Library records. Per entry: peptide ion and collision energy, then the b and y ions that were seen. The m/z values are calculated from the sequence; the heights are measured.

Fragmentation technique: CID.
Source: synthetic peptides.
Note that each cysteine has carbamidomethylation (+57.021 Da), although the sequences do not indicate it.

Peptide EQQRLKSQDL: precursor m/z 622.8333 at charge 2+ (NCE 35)
247.129 ... 20 <y2>
258.108 ... 20 <b2>
295.661 ... 20 <y5++>
375.187 ... 40 <y3>
392.227 ... 10 <b6++>
430.253 ... 10 <y7++>
435.743 ... 40 <b7++>
462.219 ... 130 <y4>
494.283 ... 50 <y8++>
499.773 ... 110 <b8++>
542.268 ... 120 <b4>
557.286 ... 999 <b9++>
558.312 ... 260 <y9++>
590.314 ... 200 <y5>
655.352 ... 140 <b5>
703.398 ... 50 <y6>
783.447 ... 679 <b6>
859.500 ... 50 <y7>
870.479 ... 70 <b7>
987.558 ... 50 <y8>
998.538 ... 20 <b8>

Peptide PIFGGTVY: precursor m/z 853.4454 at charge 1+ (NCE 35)
281.150 ... 26 <y2>
358.213 ... 90 <b3>
415.234 ... 38 <b4>
472.255 ... 77 <b5>
496.240 ... 26 <y5>
573.303 ... 256 <b6>
643.309 ... 192 <y6>
672.372 ... 999 <b7>
756.393 ... 13 <y7>

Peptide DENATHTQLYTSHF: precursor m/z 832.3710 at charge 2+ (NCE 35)
245.077 ... 30 <b2>
303.145 ... 262 <y2>
359.120 ... 101 <b3>
385.159 ... 20 <b7++>
390.177 ... 212 <y3>
430.157 ... 131 <b4>
491.225 ... 414 <y4>
498.743 ... 10 <y8++>
531.205 ... 111 <b5>
567.272 ... 111 <y9++>
587.262 ... 40 <b10++>
617.796 ... 151 <y10++>
637.786 ... 50 <b11++>
653.315 ... 151 <y11++>
654.288 ... 676 <y5>
668.263 ... 252 <b6>
681.302 ... 30 <b12++>
710.336 ... 525 <y12++>
749.831 ... 999 <b13++>
767.372 ... 394 <y6>
769.311 ... 323 <b7>
774.857 ... 757 <y13++>
895.431 ... 242 <y7>
897.370 ... 293 <b8>
996.479 ... 787 <y8>
1010.454 ... 717 <b9>
1133.537 ... 848 <y9>
1173.517 ... 737 <b10>
1234.585 ... 474 <y10>
1274.565 ... 272 <b11>
1305.622 ... 91 <y11>
1361.597 ... 303 <b12>
1419.665 ... 20 <y12>

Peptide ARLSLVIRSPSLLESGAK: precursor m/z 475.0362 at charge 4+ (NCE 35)
246.127 ... 10 <y5++>
271.176 ... 10 <b5++>
275.171 ... 30 <y3>
302.669 ... 190 <y6++>
320.711 ... 90 <b6++>
359.211 ... 60 <y7++>
362.203 ... 120 <y4>
377.253 ... 20 <b7++>
394.244 ... 40 <b11+++>
419.910 ... 30 <y12+++>
428.262 ... 10 <b4>
431.938 ... 20 <b12+++>
452.933 ... 80 <y13+++>
455.303 ... 30 <b8++>
491.246 ... 360 <y5>
512.647 ... 70 <b14+++>
541.346 ... 120 <b5>
572.820 ... 20 <y11++>
590.862 ... 240 <b11++>
604.330 ... 180 <y6>
629.362 ... 240 <y12++>
640.414 ... 30 <b6>
647.404 ... 999 <b12++>
678.896 ... 60 <y13++>
703.946 ... 110 <b13++>
717.414 ... 20 <y7>
768.467 ... 10 <b14++>

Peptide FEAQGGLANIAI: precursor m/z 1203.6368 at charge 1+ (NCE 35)
703.341 ... 50 <b7>
728.430 ... 50 <y8>
774.378 ... 90 <b8>
856.489 ... 60 <y9>
888.421 ... 120 <b9>
927.526 ... 90 <y10>
1001.505 ... 999 <b10>
1056.568 ... 20 <y11>
1072.542 ... 440 <b11>

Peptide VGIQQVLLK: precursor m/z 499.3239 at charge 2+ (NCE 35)
147.113 ... 100 <y1>
157.097 ... 30 <b2>
236.678 ... 50 <y4++>
260.197 ... 300 <y2>
270.181 ... 160 <b3>
364.737 ... 100 <y6++>
373.281 ... 330 <y3>
398.240 ... 150 <b4>
421.279 ... 919 <y7++>
449.790 ... 140 <y8++>
472.349 ... 280 <y4>
526.298 ... 90 <b5>
600.408 ... 549 <y5>
625.367 ... 120 <b6>
728.466 ... 999 <y6>
738.451 ... 240 <b7>
841.551 ... 160 <y7>
851.535 ... 310 <b8>
898.572 ... 390 <y8>

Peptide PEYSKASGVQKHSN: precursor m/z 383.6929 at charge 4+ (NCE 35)
133.061 ... 20 <y1>
220.093 ... 78 <y2>
227.103 ... 137 <b2>
243.127 ... 20 <y4++>
303.150 ... 78 <b5++>
307.156 ... 39 <y5++>
309.826 ... 78 <y9+++>
338.669 ... 59 <b6++>
357.152 ... 196 <y3>
390.166 ... 59 <b3>
410.695 ... 235 <b8++>
428.717 ... 294 <y8++>
435.890 ... 392 <y12+++>
438.226 ... 274 <b12+++>
460.230 ... 157 <b9++>
464.236 ... 392 <y9++>
467.237 ... 999 <b13+++>
477.198 ... 78 <b4>
478.904 ... 157 <y13+++>
485.247 ... 118 <y4>
571.799 ... 39 <y11++>
588.306 ... 98 <b11++>
605.293 ... 78 <b5>
613.305 ... 59 <y5>